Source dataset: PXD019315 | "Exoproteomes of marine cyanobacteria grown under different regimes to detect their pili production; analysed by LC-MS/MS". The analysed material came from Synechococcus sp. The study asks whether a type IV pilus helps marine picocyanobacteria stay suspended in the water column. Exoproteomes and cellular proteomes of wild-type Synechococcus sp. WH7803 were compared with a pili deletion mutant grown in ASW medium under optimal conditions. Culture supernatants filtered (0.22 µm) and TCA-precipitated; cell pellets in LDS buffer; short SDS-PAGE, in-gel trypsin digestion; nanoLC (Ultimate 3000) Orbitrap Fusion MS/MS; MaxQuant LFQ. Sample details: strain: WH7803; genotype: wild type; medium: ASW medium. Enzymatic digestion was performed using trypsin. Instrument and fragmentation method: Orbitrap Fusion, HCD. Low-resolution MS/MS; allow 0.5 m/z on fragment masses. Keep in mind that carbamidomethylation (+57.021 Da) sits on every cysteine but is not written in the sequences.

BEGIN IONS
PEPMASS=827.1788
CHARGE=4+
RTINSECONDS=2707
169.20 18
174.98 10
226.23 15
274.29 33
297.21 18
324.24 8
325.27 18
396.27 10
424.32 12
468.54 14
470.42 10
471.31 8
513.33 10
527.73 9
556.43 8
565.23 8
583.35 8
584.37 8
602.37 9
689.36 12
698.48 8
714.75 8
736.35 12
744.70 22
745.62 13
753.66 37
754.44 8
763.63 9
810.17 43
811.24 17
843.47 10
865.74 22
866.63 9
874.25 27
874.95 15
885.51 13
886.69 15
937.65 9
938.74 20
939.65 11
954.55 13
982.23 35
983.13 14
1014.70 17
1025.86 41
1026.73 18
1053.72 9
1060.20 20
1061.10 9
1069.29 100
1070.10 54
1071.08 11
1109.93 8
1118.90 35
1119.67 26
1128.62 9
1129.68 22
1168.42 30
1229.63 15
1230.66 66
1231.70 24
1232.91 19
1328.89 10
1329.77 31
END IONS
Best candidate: QTEELNQQVVSSSEQLQSYQAEIIELRR
Posterior probability: 90%
Precursor mass error: +9.8 ppm | Bond coverage: 12 of 27 | Measured neutral mass: 3304.686 Da | Termini: one end was not made by the enzyme
Fragment matches: {"y1": 174.98, "y11^2+": 689.36, "y12^2+": 753.66, "y13^2+": 810.17, "y14^2+": 874.25, "y15^2+": 938.74, "y16^2+": 982.23, "y17^2+": 1025.86, "y18^2+": 1069.29, "y19^2+": 1118.90, "y20^2+": 1168.42, "b7": 843.47, "b6-NH3": 698.48, "b5-H2O or y14^3+": 583.35, "y27^3+ or y18-H2O^2+": 1060.20}